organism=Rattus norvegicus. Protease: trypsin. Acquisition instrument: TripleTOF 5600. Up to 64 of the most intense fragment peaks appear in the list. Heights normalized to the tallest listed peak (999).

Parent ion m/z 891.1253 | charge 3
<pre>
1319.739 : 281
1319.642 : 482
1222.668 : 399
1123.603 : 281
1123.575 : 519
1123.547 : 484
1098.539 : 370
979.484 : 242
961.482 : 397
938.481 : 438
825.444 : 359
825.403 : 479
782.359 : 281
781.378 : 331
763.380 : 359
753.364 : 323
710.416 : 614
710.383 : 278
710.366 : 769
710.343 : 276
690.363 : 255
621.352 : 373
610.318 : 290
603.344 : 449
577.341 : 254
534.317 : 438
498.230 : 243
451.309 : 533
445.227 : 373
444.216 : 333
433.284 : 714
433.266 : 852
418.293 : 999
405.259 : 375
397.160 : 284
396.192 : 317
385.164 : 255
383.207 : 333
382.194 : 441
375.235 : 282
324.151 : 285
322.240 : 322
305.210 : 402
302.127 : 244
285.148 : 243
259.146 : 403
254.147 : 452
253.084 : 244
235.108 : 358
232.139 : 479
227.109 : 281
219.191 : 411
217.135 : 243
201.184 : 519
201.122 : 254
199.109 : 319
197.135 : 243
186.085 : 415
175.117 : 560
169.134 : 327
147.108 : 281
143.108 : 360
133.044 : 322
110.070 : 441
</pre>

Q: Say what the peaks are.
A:
m/z 133.044: Imm-C(cam)
m/z 175.117: y1
m/z 254.147: internal PVG
m/z 305.210: whole tag
m/z 375.235: y3
m/z 433.266: b1
m/z 534.317: b2
m/z 603.344: b3-H2O
m/z 610.318: internal PVGQLD
m/z 621.352: b3
m/z 710.383: y6
m/z 763.380: b4-H2O
m/z 781.378: b4
m/z 825.403: y7
m/z 938.481: y8
m/z 961.482: b6-H2O
m/z 979.484: b6
m/z 1123.575: y10

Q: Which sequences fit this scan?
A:
#1 [iTRAQ8plex]-QTSC[Carbamidomethyl]PTFPEPVGQLDFSTVTR - 99%